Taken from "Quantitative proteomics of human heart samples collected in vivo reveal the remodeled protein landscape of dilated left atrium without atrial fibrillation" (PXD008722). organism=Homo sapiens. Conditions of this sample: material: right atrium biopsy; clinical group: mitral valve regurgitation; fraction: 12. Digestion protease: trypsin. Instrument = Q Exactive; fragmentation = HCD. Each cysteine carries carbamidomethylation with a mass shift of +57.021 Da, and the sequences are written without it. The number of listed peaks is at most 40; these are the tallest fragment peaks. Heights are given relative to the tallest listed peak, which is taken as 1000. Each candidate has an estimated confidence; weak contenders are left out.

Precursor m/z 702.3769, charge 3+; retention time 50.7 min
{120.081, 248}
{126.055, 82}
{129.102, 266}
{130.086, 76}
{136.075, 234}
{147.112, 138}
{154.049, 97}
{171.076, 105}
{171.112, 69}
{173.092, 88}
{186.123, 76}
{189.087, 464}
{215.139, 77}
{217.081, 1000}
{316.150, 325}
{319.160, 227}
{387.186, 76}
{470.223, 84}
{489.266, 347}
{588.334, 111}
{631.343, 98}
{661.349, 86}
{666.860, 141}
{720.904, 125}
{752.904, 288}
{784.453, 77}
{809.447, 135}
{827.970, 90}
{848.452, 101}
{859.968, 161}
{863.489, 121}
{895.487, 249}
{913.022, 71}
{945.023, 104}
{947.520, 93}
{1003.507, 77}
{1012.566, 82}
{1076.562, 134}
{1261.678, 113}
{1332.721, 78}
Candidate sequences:
#1 SEVATLTAAGKEVM[Oxidation]LVGIGDK [secure, 99%]
PTMs: oxidation on M14
Chemical formula: C90H157N23O32S
Calculated monoisotopic mass: 2104.1086 Da
Share of listed intensity explained: 86%
Backbone bonds with an ion: 14 of 20
Taxon: Homo sapiens
Observed mass: 2104.109 Da
Order taken from the database: S1-E2, T7-A8, G10-K11, M14-L15, G17-I18, G19-D20
Annotated peaks: 147.112 is y1 +K | 319.160 is y3 +GD | 489.266 is y5 +GI | 588.334 is y6 +V | 848.452 is y8 +M[Oxidation]L | 947.520 is y9 +V | 1076.562 is y10 +E | 1261.678 is y12 +GK | 631.343 is y12²⁺ | 1332.721 is y13 +A | 666.860 is y13²⁺ | 752.904 is y15²⁺ +TA | 809.447 is y16²⁺ +L | 859.968 is y17²⁺ +T | 895.487 is y18²⁺ +A | 945.023 is y19²⁺ +V | 217.081 is b2 +SE | 316.150 is b3 +V | 387.186 is b4 +A | 129.102 is y1-H2O | 130.086 is y1-NH3 | 784.453 is y8-CH4SO | 1012.566 is y10-CH4SO | 720.904 is y15-CH4SO²⁺ | 827.970 is y17-CH4SO²⁺ | 863.489 is y18-CH4SO²⁺ | 913.022 is y19-CH4SO²⁺ | 470.223 is b5-H2O | 189.087 is a2 | 171.112 is internal-VA | 173.092 is internal-AT | 186.123 is internal-GK | 215.139 is internal-TL